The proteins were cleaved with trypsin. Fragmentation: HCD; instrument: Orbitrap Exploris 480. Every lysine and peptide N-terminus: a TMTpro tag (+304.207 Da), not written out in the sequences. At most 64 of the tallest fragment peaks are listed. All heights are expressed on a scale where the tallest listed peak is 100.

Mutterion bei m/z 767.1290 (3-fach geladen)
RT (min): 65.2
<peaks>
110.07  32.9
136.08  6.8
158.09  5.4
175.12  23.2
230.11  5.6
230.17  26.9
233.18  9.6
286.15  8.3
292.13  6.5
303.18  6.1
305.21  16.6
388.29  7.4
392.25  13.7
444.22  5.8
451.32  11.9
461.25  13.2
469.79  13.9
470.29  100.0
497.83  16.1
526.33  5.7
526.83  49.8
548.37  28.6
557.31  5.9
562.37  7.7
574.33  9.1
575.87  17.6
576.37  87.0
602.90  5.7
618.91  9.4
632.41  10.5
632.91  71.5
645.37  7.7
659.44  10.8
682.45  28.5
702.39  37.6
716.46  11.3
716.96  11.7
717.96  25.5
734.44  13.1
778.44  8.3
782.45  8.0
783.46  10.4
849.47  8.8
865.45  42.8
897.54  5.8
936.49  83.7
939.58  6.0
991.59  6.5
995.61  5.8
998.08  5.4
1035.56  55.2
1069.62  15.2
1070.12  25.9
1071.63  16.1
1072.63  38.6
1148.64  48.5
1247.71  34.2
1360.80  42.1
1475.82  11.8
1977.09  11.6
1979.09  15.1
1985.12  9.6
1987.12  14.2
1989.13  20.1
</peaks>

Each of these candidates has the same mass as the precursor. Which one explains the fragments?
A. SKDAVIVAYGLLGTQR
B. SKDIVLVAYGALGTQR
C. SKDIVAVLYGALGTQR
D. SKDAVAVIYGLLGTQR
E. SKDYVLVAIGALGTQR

B, that is, SKDIVLVAYGALGTQR. b and y ions that find a matching peak: 10 for A, 21 for B, 17 for C, 10 for D and 11 for E.

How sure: 0.99
Ions assigned:
  136.08 Imm-Y
  158.09 y1-NH3
  175.12 y1
  230.11 int TQ
  286.15 y2-NH3
  292.13 int AYG
  303.18 y2
  305.21 whole tag
  392.25 b1
  444.22 y4-NH3
  461.25 y4
  470.29 b3 2+
  526.83 b4 2+
  557.31 y5-NH3
  574.33 y5
  576.37 b5 2+
  632.91 b6 2+
  645.37 y6
  682.45 b7 2+
  702.39 y7
  717.96 b8 2+
  865.45 y8
  936.49 y9
  939.58 b3
  1035.56 y10
  1148.64 y11
  1247.71 y12
  1360.80 y13
  1475.82 y14